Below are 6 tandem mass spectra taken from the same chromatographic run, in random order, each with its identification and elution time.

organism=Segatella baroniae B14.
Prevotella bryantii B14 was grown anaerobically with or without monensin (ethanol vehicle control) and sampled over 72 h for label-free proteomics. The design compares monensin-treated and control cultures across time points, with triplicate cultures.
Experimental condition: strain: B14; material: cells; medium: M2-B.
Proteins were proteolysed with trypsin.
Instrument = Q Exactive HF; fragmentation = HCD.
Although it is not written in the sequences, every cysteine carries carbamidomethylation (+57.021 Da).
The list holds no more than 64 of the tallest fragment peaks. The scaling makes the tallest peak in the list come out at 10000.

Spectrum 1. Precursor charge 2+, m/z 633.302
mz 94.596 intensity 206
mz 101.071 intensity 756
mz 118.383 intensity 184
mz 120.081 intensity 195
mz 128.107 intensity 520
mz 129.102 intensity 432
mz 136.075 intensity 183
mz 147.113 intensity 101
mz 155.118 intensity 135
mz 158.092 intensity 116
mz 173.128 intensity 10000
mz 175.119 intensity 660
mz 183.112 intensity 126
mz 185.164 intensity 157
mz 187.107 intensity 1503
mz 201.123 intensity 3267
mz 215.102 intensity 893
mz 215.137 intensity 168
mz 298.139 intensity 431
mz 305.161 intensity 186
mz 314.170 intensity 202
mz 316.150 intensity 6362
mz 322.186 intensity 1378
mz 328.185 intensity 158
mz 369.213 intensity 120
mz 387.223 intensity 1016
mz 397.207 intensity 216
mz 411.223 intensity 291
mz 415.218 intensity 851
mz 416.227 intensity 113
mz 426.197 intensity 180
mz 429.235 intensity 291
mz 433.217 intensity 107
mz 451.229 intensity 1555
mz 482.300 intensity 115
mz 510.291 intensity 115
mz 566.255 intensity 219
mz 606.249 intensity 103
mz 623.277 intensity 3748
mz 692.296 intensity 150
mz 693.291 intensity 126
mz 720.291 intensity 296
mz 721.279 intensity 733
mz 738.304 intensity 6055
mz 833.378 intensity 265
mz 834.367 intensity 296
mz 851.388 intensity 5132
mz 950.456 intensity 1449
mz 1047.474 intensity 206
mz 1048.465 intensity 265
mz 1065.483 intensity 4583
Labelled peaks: 175.12 (y1), 322.19 (y2), 451.23 (y3), 566.26 (y4), 623.28 (y5), 738.30 (y6), 851.39 (y7), 426.20 (y7(2+)), 950.46 (y8), 1065.48 (y9), 201.12 (b2), 316.15 (b3), 415.22 (b4), 158.09 (y1-NH3), 305.16 (y2-NH3), 433.22 (y3-H2O), 606.25 (y5-NH3), 720.29 (y6-H2O), 721.28 (y6-NH3), 833.38 (y7-H2O), 834.37 (y7-NH3), 1047.47 (y9-H2O), 1048.47 (y9-NH3), 183.11 (b2-H2O), 298.14 (b3-H2O), 397.21 (b4-H2O), 510.29 (b5-H2O), 173.13 (a2), 387.22 (a4), 187.11 (internal VD-CO), 215.10 (internal VD), 314.17 (internal VDV), 328.19 (internal DVL), 120.08 (imm F)
Putative peptide: TVDVLN(deam)GDEFR - 99%
Recorded at 57.4 min

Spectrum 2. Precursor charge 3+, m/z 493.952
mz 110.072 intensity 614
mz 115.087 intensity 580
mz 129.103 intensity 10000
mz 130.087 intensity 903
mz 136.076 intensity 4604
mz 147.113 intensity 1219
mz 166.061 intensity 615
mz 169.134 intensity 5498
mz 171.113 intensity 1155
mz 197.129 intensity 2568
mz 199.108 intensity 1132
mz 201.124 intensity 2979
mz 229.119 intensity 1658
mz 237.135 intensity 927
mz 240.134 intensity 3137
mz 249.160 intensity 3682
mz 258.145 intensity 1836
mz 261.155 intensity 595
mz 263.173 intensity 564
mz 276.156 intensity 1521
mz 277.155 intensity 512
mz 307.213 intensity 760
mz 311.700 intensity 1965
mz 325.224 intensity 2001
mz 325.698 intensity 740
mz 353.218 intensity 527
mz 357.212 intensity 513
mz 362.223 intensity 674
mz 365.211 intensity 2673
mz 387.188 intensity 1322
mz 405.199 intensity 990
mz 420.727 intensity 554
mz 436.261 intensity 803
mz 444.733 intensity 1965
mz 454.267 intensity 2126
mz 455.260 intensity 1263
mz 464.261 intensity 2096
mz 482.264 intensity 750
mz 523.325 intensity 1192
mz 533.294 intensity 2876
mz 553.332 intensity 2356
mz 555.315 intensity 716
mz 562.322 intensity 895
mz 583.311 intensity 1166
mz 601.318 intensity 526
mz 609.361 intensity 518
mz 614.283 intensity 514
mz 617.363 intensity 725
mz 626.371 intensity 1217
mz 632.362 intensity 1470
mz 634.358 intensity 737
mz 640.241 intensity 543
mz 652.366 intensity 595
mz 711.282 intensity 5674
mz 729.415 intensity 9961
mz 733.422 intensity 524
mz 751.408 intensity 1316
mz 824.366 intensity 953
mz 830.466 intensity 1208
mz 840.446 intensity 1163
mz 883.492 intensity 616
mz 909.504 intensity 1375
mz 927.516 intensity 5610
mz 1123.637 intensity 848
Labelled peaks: 147.11 (y1), 276.16 (y2), 405.20 (y3), 533.29 (y4), 632.36 (y5), 729.42 (y6), 365.21 (y6(2+)), 830.47 (y7), 927.52 (y8), 464.26 (y8(2+)), 1123.64 (y10), 562.32 (y10(2+)), 626.37 (y11(2+)), 229.12 (b2), 357.21 (b3), 454.27 (b4), 553.33 (b5), 325.70 (b6(2+)), 129.10 (y1-H2O), 130.09 (y1-NH3), 258.15 (y2-H2O), 387.19 (y3-H2O), 909.50 (y8-H2O), 455.26 (y8-H2O(2+)), 617.36 (y11-H2O(2+)), 733.42 (b7-H2O), 201.12 (a2), 169.13 (internal PV-CO), 171.11 (internal PT-CO), 197.13 (internal PV), 199.11 (internal PT), 325.22 (internal KPV), 523.33 (internal PTPVK), 583.31 (internal PVKEE), 652.37 (internal PTPVKE)
Putative peptide: VEKPVPTPVKEEK - 99%
Recorded at 34.5 min

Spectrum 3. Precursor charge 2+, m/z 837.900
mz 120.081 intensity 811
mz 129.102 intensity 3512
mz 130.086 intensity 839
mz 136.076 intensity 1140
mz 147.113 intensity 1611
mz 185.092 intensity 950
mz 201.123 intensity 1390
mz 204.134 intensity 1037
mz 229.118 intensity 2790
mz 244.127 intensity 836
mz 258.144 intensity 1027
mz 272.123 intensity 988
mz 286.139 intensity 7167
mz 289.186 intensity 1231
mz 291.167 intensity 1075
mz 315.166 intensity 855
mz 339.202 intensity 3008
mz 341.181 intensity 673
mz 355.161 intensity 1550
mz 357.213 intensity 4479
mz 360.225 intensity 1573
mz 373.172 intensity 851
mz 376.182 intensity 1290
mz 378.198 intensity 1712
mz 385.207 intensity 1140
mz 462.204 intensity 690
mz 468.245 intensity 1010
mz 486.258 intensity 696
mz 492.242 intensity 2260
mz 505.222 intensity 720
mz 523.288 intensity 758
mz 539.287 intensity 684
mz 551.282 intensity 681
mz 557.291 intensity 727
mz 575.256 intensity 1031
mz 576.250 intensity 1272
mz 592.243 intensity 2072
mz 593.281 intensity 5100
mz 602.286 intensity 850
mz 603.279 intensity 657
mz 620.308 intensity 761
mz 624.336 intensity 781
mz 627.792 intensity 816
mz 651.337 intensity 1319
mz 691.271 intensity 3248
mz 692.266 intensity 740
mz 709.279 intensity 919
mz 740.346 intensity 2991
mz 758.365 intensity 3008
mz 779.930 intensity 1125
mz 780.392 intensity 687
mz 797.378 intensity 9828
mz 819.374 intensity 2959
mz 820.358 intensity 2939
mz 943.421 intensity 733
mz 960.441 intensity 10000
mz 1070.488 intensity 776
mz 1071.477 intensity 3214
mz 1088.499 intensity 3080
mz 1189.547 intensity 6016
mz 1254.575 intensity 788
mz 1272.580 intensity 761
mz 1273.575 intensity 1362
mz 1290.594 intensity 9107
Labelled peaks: 147.11 (y1), 204.13 (y2), 291.17 (y3), 378.20 (y4), 492.24 (y5), 797.38 (y8), 960.44 (y9), 1088.50 (y10), 1189.55 (y11), 1290.59 (y12), 229.12 (b2), 286.14 (b3), 385.21 (b4), 486.26 (b5), 129.10 (y1-H2O), 130.09 (y1-NH3), 943.42 (y9-NH3), 1070.49 (y10-H2O), 1071.48 (y10-NH3), 1272.58 (y12-H2O), 1273.58 (y12-NH3), 468.25 (b5-H2O), 201.12 (a2), 258.14 (a3), 357.21 (a4), 272.12 (internal N(deam)GV), 373.17 (internal N(deam)GVT), 120.08 (imm F), 136.08 (imm Y)
Putative peptide: LN(deam)GVTTQYGFTNSSGK - 98%
Recorded at 52.7 min

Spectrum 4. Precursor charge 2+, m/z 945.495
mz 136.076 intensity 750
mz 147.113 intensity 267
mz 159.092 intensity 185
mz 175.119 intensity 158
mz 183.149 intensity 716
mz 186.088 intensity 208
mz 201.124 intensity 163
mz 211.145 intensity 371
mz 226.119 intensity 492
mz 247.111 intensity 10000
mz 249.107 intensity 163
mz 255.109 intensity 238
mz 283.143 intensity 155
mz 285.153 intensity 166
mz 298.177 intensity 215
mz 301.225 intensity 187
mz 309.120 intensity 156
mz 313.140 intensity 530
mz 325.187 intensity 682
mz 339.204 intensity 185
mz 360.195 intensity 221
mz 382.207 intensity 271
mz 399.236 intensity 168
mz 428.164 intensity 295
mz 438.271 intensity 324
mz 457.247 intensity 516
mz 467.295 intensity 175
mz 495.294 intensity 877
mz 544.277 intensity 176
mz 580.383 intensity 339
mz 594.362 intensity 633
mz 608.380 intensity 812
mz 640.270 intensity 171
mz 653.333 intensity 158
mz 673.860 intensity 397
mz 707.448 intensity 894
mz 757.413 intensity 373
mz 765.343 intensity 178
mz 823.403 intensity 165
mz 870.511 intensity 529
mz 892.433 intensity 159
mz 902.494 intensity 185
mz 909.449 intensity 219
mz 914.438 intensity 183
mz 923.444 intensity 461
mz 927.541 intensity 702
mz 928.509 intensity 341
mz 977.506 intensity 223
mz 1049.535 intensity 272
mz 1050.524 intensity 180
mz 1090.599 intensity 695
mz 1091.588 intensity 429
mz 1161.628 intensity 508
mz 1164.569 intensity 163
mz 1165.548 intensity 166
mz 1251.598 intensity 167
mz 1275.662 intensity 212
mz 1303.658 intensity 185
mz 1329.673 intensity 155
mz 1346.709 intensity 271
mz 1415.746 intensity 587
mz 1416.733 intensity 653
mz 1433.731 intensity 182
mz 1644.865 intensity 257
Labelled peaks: 247.11 (y2), 360.20 (y3), 457.25 (y4), 544.28 (y5), 211.15 (b2), 339.20 (b3), 438.27 (b4), 495.29 (b5), 608.38 (b6), 707.45 (b7), 870.51 (b8), 927.54 (b9), 1090.60 (b10), 1161.63 (b11), 1275.66 (b12), 1346.71 (b13), 1433.73 (b14), 1165.55 (y11-H2O), 1329.67 (b13-NH3), 1415.75 (b14-H2O), 1416.73 (b14-NH3), 183.15 (a2), 467.30 (a5), 580.38 (a6), 186.09 (internal AN), 226.12 (internal PQ), 298.18 (internal SPL), 325.19 (internal PQV), 382.21 (internal PQVG), 594.36 (internal PQVGIV), 136.08 (imm Y)
Putative peptide: LPQVGIVYGYANASPLPM - 99%
Recorded at 83.1 min

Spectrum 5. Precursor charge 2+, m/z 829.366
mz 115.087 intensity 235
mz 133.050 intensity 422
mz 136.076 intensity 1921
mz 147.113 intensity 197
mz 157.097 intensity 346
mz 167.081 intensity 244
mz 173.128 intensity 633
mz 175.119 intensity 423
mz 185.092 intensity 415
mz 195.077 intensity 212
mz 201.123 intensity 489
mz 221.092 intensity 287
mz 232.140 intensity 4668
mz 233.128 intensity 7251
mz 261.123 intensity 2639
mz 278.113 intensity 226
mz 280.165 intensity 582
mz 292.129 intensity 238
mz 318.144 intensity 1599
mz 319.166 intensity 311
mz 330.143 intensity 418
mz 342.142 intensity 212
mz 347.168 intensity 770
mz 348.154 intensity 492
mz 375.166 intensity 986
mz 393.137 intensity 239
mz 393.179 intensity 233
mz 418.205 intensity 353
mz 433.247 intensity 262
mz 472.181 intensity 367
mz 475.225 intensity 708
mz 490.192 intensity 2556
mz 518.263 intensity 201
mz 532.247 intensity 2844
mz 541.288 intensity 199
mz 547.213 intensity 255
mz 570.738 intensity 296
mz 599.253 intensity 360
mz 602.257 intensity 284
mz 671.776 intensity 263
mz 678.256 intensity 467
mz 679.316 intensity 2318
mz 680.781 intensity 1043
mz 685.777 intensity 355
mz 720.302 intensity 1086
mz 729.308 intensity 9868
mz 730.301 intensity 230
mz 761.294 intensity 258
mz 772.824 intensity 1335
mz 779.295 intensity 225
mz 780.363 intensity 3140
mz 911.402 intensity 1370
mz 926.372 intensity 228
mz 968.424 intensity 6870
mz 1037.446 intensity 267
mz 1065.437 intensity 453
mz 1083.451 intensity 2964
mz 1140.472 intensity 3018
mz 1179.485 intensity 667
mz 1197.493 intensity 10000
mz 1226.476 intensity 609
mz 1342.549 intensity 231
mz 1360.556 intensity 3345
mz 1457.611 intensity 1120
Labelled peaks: 175.12 (y1), 232.14 (y2), 347.17 (y3), 418.21 (y4), 475.23 (y5), 532.25 (y6), 679.32 (y7), 780.36 (y8), 911.40 (y9), 968.42 (y10), 1083.45 (y11), 1140.47 (y12), 570.74 (y12(2+)), 1197.49 (y13), 599.25 (y13(2+)), 1360.56 (y14), 680.78 (y14(2+)), 1457.61 (y15), 729.31 (y15(2+)), 772.82 (y16(2+)), 201.12 (b2), 518.26 (b5), 330.14 (y3-NH3), 1065.44 (y11-H2O), 1179.49 (y13-H2O), 1342.55 (y14-H2O), 671.78 (y14-H2O(2+)), 720.30 (y15-H2O(2+)), 280.17 (b3-H2O), 730.30 (b8-NH3), 173.13 (a2), 157.10 (internal SP-CO), 167.08 (internal SP-H2O), 185.09 (internal SP), 221.09 (internal YG), 233.13 (internal PY-CO), 261.12 (internal PY), 278.11 (internal YGG), 318.14 (internal PYG), 348.15 (internal SPY), 375.17 (internal PYGG), 393.14 (internal YGGN(deam)), 490.19 (internal PYGGN(deam)), 547.21 (internal PYGGN(deam)G), 136.08 (imm Y)
Putative peptide: LSPYGGN(deam)GMTFGGADGR - 99%
Recorded at 57.8 min

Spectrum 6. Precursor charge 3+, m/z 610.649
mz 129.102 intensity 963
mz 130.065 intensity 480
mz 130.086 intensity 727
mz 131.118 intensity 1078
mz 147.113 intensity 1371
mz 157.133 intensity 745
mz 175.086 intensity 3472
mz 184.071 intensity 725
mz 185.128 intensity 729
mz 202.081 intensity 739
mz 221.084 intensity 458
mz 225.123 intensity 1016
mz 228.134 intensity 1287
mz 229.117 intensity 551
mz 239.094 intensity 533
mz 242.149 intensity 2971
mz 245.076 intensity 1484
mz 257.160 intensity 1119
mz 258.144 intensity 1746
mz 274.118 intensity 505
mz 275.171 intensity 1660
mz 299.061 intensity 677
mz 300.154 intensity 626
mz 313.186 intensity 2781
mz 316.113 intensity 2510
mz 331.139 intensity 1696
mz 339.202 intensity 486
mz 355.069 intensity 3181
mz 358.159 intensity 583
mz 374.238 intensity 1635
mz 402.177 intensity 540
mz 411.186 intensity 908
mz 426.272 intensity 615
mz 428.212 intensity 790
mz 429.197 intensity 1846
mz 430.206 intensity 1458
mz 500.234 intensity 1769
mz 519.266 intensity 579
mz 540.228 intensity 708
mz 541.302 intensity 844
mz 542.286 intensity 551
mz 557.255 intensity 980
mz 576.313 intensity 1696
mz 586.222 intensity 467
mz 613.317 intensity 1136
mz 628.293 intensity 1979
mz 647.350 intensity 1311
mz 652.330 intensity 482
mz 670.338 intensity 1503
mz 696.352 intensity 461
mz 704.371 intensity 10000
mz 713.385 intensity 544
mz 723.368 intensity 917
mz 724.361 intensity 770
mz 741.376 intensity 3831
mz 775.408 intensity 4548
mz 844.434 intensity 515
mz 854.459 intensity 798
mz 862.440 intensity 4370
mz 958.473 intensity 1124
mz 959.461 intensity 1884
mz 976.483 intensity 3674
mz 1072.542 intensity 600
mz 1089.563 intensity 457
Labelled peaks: 147.11 (y1), 275.17 (y2), 374.24 (y3), 576.31 (y4), 647.35 (y5), 704.37 (y6), 775.41 (y7), 862.44 (y8), 976.48 (y9), 1089.56 (y10), 242.15 (b2), 313.19 (b3), 426.27 (b4), 541.30 (b5), 670.34 (b6), 741.38 (b7), 854.46 (b8), 129.10 (y1-H2O), 130.09 (y1-NH3), 257.16 (y2-H2O), 258.14 (y2-NH3), 844.43 (y8-H2O), 958.47 (y9-H2O), 959.46 (y9-NH3), 1072.54 (y10-NH3), 225.12 (b2-NH3), 652.33 (b6-H2O), 723.37 (b7-H2O), 713.39 (a7), 157.13 (internal AL-CO), 184.07 (internal NS-H2O), 185.13 (internal AL), 202.08 (internal NS), 228.13 (internal LN), 229.12 (internal LD), 245.08 (internal DE), 274.12 (internal AW(ox)), 300.15 (internal ALD), 316.11 (internal DEA), 331.14 (internal GAW(ox)), 358.16 (internal LDE), 402.18 (internal AGAW(ox)), 428.21 (internal QALD), 429.20 (internal ALDE), 430.21 (internal W(ox)VQ)
Putative peptide: IQALDEALNSAGAW(ox)VQK - 90%
Recorded at 72.7 min